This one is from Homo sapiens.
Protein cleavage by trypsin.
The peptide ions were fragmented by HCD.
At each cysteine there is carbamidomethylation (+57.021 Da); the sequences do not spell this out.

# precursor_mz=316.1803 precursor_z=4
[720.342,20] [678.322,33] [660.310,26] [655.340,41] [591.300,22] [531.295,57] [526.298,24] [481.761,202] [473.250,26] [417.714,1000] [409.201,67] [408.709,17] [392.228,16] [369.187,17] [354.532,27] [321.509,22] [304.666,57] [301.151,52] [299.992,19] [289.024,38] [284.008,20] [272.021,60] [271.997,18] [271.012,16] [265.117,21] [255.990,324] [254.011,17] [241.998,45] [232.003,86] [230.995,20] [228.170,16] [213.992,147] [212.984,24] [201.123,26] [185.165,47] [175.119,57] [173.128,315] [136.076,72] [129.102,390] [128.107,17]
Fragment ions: {"y6^2+": 417.71, "a2": 173.13, "y7^2+": 481.76, "immonium Y": 136.08, "y6-NH3^2+": 409.20, "y1": 175.12, "y8^2+": 531.30, "y4^2+": 304.67, "y8^3+": 354.53, "b2": 201.12, "int(PENYR)": 660.31, "y7-NH3^2+": 473.25, "y4-NH3": 591.30, "y7^3+": 321.51, "y5-NH3": 720.34, "y6-H2O^2+": 408.71, "y5^2+": 369.19, "y9^3+": 392.23, "int(VK)": 228.17}
Match: SLVKPENYRR
Probability correct: 99%
Alternatives: nothing close
Chemical formula: C55H92N18O16; Monoisotopic mass: 1260.6939 Da; Precursor mass error: -1.4 ppm; Protein's organism: Homo sapiens; Precursor neutral mass: 1260.692 Da; Order not shown by the fragments: N7-R9